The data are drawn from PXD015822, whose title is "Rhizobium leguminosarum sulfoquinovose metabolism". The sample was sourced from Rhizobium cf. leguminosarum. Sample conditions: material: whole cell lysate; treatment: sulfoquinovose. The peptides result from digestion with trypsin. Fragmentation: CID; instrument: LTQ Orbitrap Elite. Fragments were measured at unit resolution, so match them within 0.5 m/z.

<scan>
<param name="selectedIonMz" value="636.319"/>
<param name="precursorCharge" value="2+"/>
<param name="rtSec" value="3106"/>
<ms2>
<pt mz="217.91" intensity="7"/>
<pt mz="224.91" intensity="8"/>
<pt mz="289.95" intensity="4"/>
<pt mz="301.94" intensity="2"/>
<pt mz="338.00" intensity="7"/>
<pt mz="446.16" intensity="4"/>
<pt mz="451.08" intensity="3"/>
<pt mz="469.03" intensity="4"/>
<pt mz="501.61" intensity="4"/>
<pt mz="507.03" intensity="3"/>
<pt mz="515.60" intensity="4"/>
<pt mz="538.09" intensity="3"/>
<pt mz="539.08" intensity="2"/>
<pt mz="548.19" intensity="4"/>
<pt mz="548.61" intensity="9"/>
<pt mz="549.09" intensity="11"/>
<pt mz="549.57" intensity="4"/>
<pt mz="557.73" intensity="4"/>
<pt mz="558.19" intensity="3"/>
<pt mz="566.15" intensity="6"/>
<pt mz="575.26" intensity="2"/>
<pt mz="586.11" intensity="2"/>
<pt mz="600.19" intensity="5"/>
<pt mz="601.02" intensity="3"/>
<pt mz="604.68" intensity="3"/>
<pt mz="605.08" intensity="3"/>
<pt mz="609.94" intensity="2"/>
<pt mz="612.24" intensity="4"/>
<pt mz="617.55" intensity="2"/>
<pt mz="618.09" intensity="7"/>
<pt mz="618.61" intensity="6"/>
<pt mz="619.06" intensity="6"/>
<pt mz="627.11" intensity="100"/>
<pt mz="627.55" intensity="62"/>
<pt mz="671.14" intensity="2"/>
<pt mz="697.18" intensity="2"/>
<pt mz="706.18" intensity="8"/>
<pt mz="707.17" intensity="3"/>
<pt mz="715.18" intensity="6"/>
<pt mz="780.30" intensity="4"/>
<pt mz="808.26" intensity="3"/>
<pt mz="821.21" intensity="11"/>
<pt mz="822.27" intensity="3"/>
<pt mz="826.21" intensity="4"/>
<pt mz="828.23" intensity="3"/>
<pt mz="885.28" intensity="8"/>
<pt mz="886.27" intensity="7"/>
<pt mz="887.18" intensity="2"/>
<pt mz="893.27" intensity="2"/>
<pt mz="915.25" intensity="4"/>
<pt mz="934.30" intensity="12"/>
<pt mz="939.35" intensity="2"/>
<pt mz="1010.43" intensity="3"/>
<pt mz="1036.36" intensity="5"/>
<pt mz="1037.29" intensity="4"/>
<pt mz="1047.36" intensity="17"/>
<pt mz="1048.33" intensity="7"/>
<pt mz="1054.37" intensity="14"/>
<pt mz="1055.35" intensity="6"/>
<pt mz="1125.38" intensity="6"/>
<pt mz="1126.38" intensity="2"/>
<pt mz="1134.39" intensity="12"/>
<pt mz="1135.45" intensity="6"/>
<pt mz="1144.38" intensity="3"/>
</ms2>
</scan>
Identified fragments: prec-H2O++ = 627.11, y9+ = 1047.36, b9+ = 1054.37, y10+ = 1134.39, y8+ = 934.30, b5-NH3+ = 549.09, y7+ = 821.21, y6+ = 706.18, b2+ = 224.91, b3+ = 338.00, y9+ 13C = 1048.33, y2+ = 217.91, b9+ 13C = 1055.35, y10+ 13C = 1135.45, b5+ = 566.15, b10+ = 1125.38, b9-H2O+ = 1036.36, b7+ = 826.21, y4+ = 446.16, b5-H2O+ = 548.19, b9-H2O+ 13C = 1037.29, b4+ = 451.08, y7+ 13C = 822.27, b7-H2O+ = 808.26, y5-NH3+ = 558.19, y6+ 13C = 707.17, b10+ 13C = 1126.38, b6+ = 697.18, b8+ = 939.35
Peptide: HSLIDMEIDAK
Certainty: almost certain
Mods: none | Backbone bonds with an ion: 10 of 10 | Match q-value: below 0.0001